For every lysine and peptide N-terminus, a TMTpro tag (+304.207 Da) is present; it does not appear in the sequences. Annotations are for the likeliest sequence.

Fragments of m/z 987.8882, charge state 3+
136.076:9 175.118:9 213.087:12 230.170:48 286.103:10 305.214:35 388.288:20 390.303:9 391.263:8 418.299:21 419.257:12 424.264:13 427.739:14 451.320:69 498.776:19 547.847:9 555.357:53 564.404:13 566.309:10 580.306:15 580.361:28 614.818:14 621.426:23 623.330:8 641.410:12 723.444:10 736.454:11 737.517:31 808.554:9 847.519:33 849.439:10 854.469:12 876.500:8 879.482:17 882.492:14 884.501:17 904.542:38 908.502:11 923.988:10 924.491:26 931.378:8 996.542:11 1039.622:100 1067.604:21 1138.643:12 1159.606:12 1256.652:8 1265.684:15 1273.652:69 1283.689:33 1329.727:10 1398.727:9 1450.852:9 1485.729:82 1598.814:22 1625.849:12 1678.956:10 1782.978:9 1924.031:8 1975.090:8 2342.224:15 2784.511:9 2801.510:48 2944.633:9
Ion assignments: 305.214 is cleaved tag, 451.320 is y1, 547.847 is b5 2+, 564.404 is y2, 621.426 is y3, 736.454 is y4, 737.517 is b1, 808.554 is b2, 1039.622 is y6, 1265.684 is y8-H2O, 1283.689 is y8, 1398.727 is y9, 1450.852 is b8, 1625.849 is y11, 1678.956 is b10
Possible peptides:
1. KAGTQIENIDEDFRDGLK (confidence 0.99)
PTMs: only the fixed ones | Formula: C111[13C]21H216N28[15N]6O41 | Calculated monoisotopic mass: 2960.6389 Da | Precursor mass error: +1.3 ppm | Share of listed intensity explained: 30% | Bonds covered: 12 of 17 | Protein: Alpha-actinin-4 (Actn4, P57780) | Position in protein: 67-84 | Species: Mus musculus | Order taken from the database: G3-Q5, I6-E7, E11-D12, F13-R14

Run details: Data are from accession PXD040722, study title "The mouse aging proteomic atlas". Origin (species): Mus musculus. Recorded for this sample: strain: C57BL/6J; genotype: wild type; mixed in run: ages 6, 15, 24 and 30 months. The digest was prepared with trypsin. The experiment used Orbitrap Fusion Lumos as its mass spectrometer.